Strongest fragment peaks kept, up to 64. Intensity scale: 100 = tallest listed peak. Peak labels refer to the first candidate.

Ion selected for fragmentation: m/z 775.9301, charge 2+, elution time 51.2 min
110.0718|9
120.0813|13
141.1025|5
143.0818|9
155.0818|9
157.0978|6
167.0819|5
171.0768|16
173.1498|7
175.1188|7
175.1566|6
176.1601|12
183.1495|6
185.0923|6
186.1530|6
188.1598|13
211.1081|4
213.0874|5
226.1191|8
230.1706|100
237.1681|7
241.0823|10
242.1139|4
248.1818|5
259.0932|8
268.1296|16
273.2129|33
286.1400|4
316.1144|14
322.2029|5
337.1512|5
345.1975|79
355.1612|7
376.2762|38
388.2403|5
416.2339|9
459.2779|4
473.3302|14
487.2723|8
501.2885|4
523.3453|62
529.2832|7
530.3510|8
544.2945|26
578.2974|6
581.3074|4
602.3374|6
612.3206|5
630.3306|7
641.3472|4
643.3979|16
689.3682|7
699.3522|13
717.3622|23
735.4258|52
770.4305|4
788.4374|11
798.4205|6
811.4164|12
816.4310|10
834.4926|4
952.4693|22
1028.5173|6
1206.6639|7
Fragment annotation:
  376.2762 y1
  523.3453 y2
  735.4258 y4
  834.4926 y5
  1206.6639 y9
  345.1975 b1
  529.2832 b3
  630.3306 b4
  717.3622 b5
  816.4310 b6
  1028.5173 b8
  612.3206 b4-H2O
  699.3522 b5-H2O
  798.4205 b6-H2O
  501.2885 a3
  602.3374 a4
  689.3682 a5
  788.4374 a6
  268.1296 int PST-H2O
  286.1400 int PST
  120.0813 immonium F
  230.1706 tag ion
Match: (+229.16)-DPSTSVPDFK(+229.16)
Confidence: 99%
Could also be: none
Mass error: +4.0 ppm
Explained intensity: 56%
Bonds covered: 7 of 9
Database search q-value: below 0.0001
Protein: Serine/threonine-protein phosphatase 6 regulatory subunit 1 (Ppp6r1, Q7TSI3)
Species: Mus musculus
Order taken from the database: P2-S3, P7-D8

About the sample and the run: In terms of species, the sample is from Mus musculus. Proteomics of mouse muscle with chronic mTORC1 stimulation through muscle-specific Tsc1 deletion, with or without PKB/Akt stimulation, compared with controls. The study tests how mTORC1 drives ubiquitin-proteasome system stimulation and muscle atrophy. Sample conditions: material: skeletal muscle. Peptides were produced with trypsin as the protease. Source instrument: Q Exactive HF.